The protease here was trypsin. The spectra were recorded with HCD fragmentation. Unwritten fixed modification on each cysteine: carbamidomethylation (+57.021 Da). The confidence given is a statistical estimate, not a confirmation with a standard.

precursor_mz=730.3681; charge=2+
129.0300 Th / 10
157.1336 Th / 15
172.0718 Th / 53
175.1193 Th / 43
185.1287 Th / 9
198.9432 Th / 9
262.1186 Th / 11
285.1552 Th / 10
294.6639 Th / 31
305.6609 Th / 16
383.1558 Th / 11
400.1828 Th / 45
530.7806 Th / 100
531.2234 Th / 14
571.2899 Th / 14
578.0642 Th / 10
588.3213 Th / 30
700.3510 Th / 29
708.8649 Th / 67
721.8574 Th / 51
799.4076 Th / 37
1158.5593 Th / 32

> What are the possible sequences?
[Carbamyl]-QLDMILDEQRR - 90%

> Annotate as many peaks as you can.
y1 175.1193 | y4 588.3213 | y8^2+ 530.7806 | b1 172.0718 | b2 285.1552 | b3 400.1828 | b4 531.2234 | y4-NH3 571.2899 | y6-NH3 799.4076 | y9-NH3 1158.5593 | b3-NH3 383.1558 | precursor-NH3^2+ 721.8574

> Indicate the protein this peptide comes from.
Protein ERGIC-53 (Lman1, Q9D0F3), residues 359 to 369.

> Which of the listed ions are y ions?
y1, y4 and y8.